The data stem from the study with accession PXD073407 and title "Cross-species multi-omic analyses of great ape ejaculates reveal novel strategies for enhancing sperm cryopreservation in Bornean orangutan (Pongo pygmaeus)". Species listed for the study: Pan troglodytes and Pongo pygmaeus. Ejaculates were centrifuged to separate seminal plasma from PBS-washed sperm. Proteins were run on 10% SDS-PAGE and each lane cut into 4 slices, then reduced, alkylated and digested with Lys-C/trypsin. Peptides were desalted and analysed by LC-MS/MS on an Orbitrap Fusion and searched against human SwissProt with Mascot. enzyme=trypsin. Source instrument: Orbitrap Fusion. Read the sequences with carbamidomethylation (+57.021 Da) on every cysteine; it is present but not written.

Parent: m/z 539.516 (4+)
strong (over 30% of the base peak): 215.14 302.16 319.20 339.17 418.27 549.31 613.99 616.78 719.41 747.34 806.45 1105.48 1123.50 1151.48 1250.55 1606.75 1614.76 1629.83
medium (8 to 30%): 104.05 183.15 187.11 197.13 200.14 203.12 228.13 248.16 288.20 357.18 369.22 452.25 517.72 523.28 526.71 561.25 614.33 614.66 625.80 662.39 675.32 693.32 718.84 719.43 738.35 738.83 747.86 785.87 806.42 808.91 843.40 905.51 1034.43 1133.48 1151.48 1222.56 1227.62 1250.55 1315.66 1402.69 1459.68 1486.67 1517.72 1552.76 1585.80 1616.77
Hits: unassigned